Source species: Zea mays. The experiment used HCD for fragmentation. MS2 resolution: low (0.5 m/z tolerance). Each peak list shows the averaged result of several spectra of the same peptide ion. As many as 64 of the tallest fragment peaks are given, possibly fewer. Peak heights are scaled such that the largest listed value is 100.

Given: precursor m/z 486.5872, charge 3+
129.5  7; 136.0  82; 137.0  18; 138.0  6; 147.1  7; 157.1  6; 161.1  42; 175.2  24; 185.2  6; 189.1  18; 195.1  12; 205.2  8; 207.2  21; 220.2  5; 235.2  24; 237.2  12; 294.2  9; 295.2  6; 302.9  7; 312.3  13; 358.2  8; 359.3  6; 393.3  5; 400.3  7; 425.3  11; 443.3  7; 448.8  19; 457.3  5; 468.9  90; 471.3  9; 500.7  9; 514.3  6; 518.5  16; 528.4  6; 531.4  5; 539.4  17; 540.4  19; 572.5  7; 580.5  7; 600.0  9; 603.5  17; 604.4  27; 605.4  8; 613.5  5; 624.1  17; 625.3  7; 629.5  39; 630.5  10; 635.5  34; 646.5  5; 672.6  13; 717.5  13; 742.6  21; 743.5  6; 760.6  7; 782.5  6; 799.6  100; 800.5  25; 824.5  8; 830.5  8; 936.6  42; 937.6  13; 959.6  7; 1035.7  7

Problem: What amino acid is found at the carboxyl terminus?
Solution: Arginine [R].

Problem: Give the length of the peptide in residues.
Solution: Peptide length = 13 residues.

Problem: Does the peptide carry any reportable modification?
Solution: No, there is none to report.

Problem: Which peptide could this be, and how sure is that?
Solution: GMAYVHGLGFIHR
Assignment confidence: 99%

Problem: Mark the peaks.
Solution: 136.0 -> imm. Y, 161.1 -> a2, 175.2 -> y1, 189.1 -> b2, 294.2 -> y2-18, 312.3 -> y2, 425.3 -> y3, 468.9 -> y8^2, 518.5 -> y9^2, 572.5 -> y4, 600.0 -> y10^2, 629.5 -> y5, 630.5 -> y5+i, 635.5 -> y11^2, 742.6 -> y6, 743.5 -> y6+i, 782.5 -> y7-17, 799.6 -> y7, 800.5 -> y7+i, 936.6 -> y8, 937.6 -> y8+i, 1035.7 -> y9